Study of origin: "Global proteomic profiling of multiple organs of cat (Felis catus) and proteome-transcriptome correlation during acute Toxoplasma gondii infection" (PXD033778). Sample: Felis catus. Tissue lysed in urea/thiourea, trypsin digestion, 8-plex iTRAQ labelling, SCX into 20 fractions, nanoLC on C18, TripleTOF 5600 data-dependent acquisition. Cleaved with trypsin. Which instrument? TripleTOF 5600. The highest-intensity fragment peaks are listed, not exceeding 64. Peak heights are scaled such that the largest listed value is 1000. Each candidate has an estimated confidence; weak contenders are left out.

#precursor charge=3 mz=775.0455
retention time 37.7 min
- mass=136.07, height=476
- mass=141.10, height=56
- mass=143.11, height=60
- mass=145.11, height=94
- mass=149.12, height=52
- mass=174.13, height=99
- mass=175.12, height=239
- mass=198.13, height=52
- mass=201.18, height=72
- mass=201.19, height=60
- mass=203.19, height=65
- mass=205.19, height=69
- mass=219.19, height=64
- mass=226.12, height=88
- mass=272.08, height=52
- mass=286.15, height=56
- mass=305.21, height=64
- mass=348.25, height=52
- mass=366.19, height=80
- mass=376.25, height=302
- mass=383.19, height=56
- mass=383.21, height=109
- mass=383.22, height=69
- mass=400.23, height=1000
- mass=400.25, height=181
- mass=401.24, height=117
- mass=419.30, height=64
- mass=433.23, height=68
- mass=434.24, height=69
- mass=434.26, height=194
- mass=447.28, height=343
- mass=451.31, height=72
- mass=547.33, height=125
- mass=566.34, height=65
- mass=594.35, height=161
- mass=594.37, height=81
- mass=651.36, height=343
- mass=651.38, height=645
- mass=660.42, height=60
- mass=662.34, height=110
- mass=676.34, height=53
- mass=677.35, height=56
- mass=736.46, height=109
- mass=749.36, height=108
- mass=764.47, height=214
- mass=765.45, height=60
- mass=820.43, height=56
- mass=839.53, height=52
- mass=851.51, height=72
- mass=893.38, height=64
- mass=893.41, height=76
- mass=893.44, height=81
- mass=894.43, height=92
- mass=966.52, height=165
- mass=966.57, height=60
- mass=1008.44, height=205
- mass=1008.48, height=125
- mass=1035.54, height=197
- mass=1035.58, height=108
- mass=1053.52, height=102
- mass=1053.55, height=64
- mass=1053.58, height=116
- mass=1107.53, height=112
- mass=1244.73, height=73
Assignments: immonium Y = 136.07; y(1) = 175.12; int PQ = 226.12; y(2)-NH3 = 286.15; a(1) = 348.25; b(1) = 376.25; y(3)-NH3 = 383.21; y(3) = 400.23; a(2) = 419.30; b(2) = 447.28; b(3) = 594.35; b(4) = 651.38; y(5) = 662.34; a(5) = 736.46; y(6) = 749.36; b(5) = 764.47; y(8) = 893.41; b(7) = 966.52; y(9) = 1008.44; b(8)-H2O = 1035.54; b(8) = 1053.55; y(10) = 1107.53
Top candidate: (+304.21)-AAFGISDSYVDGSSFDPQR, 99%
Chemical formula: C95[13C]7H151N26[15N]O35; Precursor error: +3.3 ppm; Backbone bonds with an ion: 14 of 18; Organism: Felis catus; Neutral mass: 2322.115 Da